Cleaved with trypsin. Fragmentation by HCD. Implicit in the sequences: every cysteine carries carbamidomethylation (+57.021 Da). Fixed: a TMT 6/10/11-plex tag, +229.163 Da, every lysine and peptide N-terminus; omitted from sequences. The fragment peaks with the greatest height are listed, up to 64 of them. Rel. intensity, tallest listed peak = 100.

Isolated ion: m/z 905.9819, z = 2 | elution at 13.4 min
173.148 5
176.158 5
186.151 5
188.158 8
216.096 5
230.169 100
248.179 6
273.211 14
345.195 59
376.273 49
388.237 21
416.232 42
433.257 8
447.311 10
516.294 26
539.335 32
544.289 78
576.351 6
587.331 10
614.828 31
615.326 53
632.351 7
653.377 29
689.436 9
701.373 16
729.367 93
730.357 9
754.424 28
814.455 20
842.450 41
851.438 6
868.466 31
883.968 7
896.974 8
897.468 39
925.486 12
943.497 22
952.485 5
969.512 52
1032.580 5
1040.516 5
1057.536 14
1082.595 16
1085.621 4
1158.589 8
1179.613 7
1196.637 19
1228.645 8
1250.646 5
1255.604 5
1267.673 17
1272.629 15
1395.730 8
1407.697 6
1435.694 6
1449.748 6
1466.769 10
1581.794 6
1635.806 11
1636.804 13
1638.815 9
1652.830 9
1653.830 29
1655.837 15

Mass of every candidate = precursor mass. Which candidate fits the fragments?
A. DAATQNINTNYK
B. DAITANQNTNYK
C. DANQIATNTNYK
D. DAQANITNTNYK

D

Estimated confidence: 99%
Annotation:
| m/z | ion |
|---|---|
| 216.096 | internal-TN |
| 230.169 | intact tag |
| 345.195 | b1 |
| 376.273 | y1 |
| 388.237 | a2 |
| 416.232 | b2 |
| 516.294 | a3 |
| 539.335 | y2 |
| 544.289 | b3 |
| 587.331 | a4 |
| 615.326 | b4 |
| 653.377 | y3 |
| 701.373 | a5 |
| 729.367 | b5 |
| 754.424 | y4 |
| 814.455 | a6 |
| 842.450 | b6 |
| 851.438 | y5-17 |
| 868.466 | y5 |
| 896.974 | parent-18^2 |
| 897.468 | parent-17^2 |
| 925.486 | b7-18 |
| 943.497 | b7 |
| 952.485 | y6-17 |
| 969.512 | y6 |
| 1040.516 | b8-17 |
| 1057.536 | b8 |
| 1082.595 | y7 |
| 1158.589 | b9 |
| 1179.613 | y8-17 |
| 1196.637 | y8 |
| 1250.646 | y9-17 |
| 1255.604 | b10-17 |
| 1267.673 | y9 |
| 1272.629 | b10 |
| 1395.730 | y10 |
| 1407.697 | a11 |
| 1435.694 | b11 |
| 1449.748 | y11-17 |
| 1466.769 | y11 |